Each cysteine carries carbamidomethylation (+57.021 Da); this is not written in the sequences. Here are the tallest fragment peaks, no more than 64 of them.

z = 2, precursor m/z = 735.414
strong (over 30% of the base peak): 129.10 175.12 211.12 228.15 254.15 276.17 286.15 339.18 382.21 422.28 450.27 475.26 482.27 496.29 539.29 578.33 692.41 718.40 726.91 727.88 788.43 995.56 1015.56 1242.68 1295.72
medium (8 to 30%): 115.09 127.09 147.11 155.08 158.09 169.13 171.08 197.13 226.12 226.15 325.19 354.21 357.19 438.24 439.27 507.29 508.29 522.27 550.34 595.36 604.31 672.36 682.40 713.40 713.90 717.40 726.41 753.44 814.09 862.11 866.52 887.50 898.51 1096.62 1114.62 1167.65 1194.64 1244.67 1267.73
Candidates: {"ARQVQVALETAQR": "confident"}
Mods: none | Chemical formula: C61H108N22O20 | Calculated monoisotopic mass: 1468.8110 Da | Backbone bonds with an ion: 11 of 12 | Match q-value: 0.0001 | From protein: Plectin (PLEC, Q15149) | Residues: 1697-1709 | Species: Homo sapiens | Neutral mass: 1468.813 Da | Residues the ladder does not order: A1-R2
Fragment matches: 158.09 (y1-NH3); 175.12 (y1); 211.12 (b2-NH3); 228.15 (b2); 286.15 (y2-NH3); 339.18 (b3-NH3); 357.19 (y3-NH3); 438.24 (b4-NH3); 475.26 (y4); 604.31 (y5); 682.40 (b6); 717.40 (y6); 726.41 (precursor-H2O^2+); 726.91 (precursor-NH3^2+); 753.44 (b7); 788.43 (y7); 866.52 (b8); 887.50 (y8); 995.56 (b9); 1015.56 (y9); 1096.62 (b10); 1114.62 (y10); 1167.65 (b11); 1242.68 (y11); 1295.72 (b12)

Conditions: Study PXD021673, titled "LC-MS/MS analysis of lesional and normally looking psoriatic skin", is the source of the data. This sample is of Homo sapiens origin. Sample details: material: healthy skin; clinical group: healthy volunteer. For digestion, trypsin was used. Mass spectrometer Q Exactive, fragmentation HCD.